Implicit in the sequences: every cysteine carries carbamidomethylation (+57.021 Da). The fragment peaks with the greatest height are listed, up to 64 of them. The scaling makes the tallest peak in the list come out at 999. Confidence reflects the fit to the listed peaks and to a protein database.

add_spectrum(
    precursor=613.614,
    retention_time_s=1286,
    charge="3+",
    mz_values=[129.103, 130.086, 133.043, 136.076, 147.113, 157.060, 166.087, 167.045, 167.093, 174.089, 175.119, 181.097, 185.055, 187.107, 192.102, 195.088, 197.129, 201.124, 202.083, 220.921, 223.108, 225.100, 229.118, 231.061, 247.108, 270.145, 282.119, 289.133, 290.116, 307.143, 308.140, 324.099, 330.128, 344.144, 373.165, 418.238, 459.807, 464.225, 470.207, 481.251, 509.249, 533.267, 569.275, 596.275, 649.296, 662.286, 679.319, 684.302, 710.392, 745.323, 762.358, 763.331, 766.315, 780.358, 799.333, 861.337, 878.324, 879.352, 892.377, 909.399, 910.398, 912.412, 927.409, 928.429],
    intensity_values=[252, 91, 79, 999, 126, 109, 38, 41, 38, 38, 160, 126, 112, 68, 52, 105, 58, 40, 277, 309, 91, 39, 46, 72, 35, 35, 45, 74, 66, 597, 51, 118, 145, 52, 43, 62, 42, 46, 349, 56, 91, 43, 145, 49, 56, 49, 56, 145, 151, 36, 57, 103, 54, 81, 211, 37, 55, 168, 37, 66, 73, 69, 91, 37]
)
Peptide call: SNIGHSTTELDDVYCK, probability 99%
Modified residues: only the fixed ones; Calculated mass: 1837.8152 Da; Share of listed intensity explained: 68%; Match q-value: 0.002; Protein's organism: Plasmodium falciparum; Residues whose order the peaks leave open: S1-N2, I3-H5, T7-E9
Annotated peaks: y1 +K (147.113), y2 +C (307.143), y3 +Y (470.207), y4 +V (569.275), y5 +D (684.302), y6 +D (799.333), y7 +L (912.412), b2 +SN (202.083), b5 +IGH (509.249), b6 +S (596.275), b9 +TTE (927.409), y1-H2O (129.103), y1-NH3 (130.086), y2-H2O (289.133), y2-NH3 (290.116), b2-NH3 (185.055), b7-H2O (679.319), b8-H2O (780.358), b9-H2O (909.399), b9-NH3 (910.398), a2 (174.089), a5 (481.251), internal GH-CO (167.093), internal GH (195.088), internal LD-CO (201.124), internal HS (225.100), internal LD (229.118), internal DD (231.061), internal GHS (282.119), internal YC (324.099), internal DDV (330.128), internal LDD (344.144), imm. C(cam) (133.043), imm. Y (136.076)

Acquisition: Taxonomy: Plasmodium falciparum 3D7. Interaction partners of the Plasmodium falciparum RING-box protein Rbx1 were identified by Myc-Trap immunoprecipitation from parasites episomally expressing myc-tagged PfRbx1. Wild type D10 parasites processed the same way served as the control, with three experiments each. Digestion: trypsin. The peptide ions were fragmented by HCD; the mass spectrometer was Q Exactive HF.